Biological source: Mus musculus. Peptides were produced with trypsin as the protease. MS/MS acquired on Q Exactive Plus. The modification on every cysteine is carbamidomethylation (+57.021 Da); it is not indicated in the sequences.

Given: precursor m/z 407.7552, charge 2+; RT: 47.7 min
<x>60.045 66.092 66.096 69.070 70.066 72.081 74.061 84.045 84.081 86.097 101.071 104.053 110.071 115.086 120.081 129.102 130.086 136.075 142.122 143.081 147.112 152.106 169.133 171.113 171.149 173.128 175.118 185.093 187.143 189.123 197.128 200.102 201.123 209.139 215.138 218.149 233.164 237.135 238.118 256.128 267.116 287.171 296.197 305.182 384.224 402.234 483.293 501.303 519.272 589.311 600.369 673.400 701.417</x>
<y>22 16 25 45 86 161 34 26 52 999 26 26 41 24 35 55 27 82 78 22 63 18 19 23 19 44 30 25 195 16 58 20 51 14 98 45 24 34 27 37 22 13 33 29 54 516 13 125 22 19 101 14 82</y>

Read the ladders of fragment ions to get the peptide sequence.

The precursor appears at m/z 407.7552 with charge 2+; its neutral mass is 813.496 Da.

For the y series, read from the C-terminus and start from water plus a proton (19.018):
y1 147.112: +128.094 = K
y2 218.149: +71.037 = A
y3 305.182: +87.033 = S
y4 402.234: +97.052 = P
y5 501.303: +99.069 = V
y6 600.369: +99.066 = V
y7 701.417: +101.048 = T
What is left from the last y ion to MH+: 113.09 = L/I

The matched sequence, ITVVPSAK, has a theoretical mass of 813.496 Da. The mass differences alone cannot distinguish L from I.

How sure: 99%
Explained peaks:
* 86.10 = imm. L/I
* 402.23 = y4
* 187.14 = a2
* 72.08 = imm. V
* 501.30 = y5
* 600.37 = y6
* 215.14 = b2
* 70.07 = imm. P
* 701.42 = y7
* 147.11 = y1
* 197.13 = b2-H2O
* 129.10 = y1-H2O
* 384.22 = y4-H2O
* 84.08 = imm. K-NH3
* 201.12 = y2-NH3
* 218.15 = y2
* 256.13 = PSA internal
* 74.06 = imm. T
* 296.20 = b3-H2O
* 305.18 = y3
* 130.09 = y1-NH3
* 238.12 = PSA-H2O internal
* 185.09 = PS internal
* 60.05 = imm. S
* 287.17 = y3-H2O
* 483.29 = y5-H2O